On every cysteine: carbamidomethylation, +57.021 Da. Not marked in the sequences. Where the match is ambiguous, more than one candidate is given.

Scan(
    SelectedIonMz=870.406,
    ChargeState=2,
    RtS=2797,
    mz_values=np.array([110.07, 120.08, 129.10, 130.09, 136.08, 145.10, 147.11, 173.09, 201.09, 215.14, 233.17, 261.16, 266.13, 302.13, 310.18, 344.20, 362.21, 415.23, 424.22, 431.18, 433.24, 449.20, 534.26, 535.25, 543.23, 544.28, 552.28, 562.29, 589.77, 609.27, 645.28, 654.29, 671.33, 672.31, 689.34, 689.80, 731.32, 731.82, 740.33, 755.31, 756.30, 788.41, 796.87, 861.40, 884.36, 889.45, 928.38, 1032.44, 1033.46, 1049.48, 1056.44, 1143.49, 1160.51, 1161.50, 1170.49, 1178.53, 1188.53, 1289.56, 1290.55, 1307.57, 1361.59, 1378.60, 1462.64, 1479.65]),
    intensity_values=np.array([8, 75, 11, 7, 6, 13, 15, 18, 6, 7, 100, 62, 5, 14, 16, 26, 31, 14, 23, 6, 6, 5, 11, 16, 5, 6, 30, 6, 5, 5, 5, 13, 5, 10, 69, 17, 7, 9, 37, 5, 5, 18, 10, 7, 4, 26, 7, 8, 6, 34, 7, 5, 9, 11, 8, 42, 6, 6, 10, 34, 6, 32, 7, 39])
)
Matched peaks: Imm-H = 110.07, Imm-F = 120.08, y1-H2O = 129.10, y1-NH3 = 130.09, Imm-Y = 136.08, internal TA-CO = 145.10, y1 = 147.11, internal TA = 173.09, internal AE = 201.09, internal LT = 215.14, a2 = 233.17, b2 = 261.16, internal HQ = 266.13, internal TAE = 302.13, y2 = 310.18, b3-H2O = 344.20, b3 = 362.21, b4-H2O = 415.23, y3 = 424.22, internal TAEE = 431.18, b4 = 433.24, y4-H2O = 534.26, y4-NH3 = 535.25, internal HQNY = 543.23, b5-H2O = 544.28, y4 = 552.28, b5 = 562.29, y9 2+ = 589.77, y10-H2O 2+ = 645.28, y10 2+ = 654.29, y5-NH3 = 672.31, y5 = 689.34, y11 2+ = 689.80, y12-H2O 2+ = 731.32, y12-NH3 2+ = 731.82, y12 2+ = 740.33, y6 = 788.41, y13 2+ = 796.87, prec-H2O 2+ = 861.40, y7 = 889.45, b9-H2O = 1033.46, y8 = 1049.48, y9-H2O = 1160.51, y9-NH3 = 1161.50, y9 = 1178.53, b10 = 1188.53, y10-H2O = 1289.56, y10-NH3 = 1290.55, y10 = 1307.57, y11-NH3 = 1361.59, y11 = 1378.60, y12-NH3 = 1462.64, y12 = 1479.65
Peptide: FLTAEECTVHQNYK
Confidence in the match: very strong, 99%
Mods: only the fixed ones; Monoisotopic mass: 1738.7985 Da; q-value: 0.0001; Species: Dehalobacter restrictus; Neutral mass: 1738.797 Da; Order not shown by the fragments: none

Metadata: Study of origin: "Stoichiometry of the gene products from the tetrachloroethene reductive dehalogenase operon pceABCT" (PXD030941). Source species: Dehalobacter restrictus. The peptides result from digestion with trypsin. Instrument: Orbitrap Exploris 480; fragmentation: HCD.